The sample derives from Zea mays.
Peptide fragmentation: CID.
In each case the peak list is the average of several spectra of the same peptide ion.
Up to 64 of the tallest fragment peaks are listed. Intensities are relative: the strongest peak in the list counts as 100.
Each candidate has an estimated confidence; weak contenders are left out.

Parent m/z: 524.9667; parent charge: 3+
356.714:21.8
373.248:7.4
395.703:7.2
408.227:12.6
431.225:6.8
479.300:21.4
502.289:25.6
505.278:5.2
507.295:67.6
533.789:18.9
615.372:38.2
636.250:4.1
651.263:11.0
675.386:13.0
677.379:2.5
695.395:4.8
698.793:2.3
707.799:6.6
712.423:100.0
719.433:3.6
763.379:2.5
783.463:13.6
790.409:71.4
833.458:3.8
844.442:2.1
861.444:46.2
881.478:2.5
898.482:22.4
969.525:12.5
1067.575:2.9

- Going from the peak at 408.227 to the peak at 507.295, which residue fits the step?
  The spacing of 99.068 matches valine (V), whose residue mass is 99.068.

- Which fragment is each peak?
    373.25 y3+
  502.29 y4+
  615.37 y5+
  712.42 y6+
  356.71 y6++
  783.46 y7+
  898.48 y8+
  969.53 y9+
  533.79 y10++
  408.23 b4+
  507.30 b5+
  675.39 b7+
  790.41 b8+
  395.70 b8++
  861.44 b9+
  431.23 b9++
  695.40 y6-NH3+
  479.30 a5+
  833.46 a9+

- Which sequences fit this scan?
  RPPGVPADAPLEVVR [0.99]

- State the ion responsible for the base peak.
  m/z 712.423 is assigned as y6+, that is, the last 6 residues (PLEVVR), charge 1+.